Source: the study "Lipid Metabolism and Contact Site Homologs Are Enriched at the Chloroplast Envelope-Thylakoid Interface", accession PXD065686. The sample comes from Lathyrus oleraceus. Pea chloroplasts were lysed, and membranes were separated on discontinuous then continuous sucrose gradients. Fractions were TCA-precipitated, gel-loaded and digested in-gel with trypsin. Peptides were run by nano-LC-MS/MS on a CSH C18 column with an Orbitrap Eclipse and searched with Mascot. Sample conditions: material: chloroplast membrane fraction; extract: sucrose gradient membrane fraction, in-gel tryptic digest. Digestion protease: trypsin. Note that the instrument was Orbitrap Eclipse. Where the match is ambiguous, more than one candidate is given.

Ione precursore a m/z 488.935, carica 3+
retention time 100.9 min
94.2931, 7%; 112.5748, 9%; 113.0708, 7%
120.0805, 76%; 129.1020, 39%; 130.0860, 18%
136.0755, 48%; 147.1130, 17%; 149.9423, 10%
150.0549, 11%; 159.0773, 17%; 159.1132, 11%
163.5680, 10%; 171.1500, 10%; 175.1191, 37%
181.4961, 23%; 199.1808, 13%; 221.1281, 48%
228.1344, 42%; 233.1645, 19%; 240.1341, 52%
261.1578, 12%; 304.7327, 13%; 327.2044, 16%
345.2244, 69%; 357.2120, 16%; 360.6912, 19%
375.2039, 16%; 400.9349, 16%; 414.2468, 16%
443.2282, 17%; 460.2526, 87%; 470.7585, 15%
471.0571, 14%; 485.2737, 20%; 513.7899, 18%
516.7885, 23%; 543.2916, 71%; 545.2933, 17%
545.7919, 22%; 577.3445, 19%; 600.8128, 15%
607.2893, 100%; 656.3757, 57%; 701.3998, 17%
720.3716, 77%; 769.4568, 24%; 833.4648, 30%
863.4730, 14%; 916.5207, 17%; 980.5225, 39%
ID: ASVVQFLLM[Oxidation]N[Deamidated]GLR, 99%
Formula: C65H109N17O19S
Residues whose order the peaks leave open: A1-S2, G11-L12
Assigned peaks: y1 = 175.12, y3 = 345.22, y4 = 460.25, y5 = 607.29, y6 = 720.37, y6 2+ = 360.69, y7 = 833.46, y8 = 980.52, b2 = 159.08, b4 = 357.21, b5 = 485.27, y4-NH3 = 443.23, y5-CH4SO = 543.29, y6-CH4SO = 656.38, y7-CH4SO = 769.46, b3-H2O = 240.13, int VQ = 228.13, int VVQ = 327.20, int VQF = 375.20, F immonium = 120.08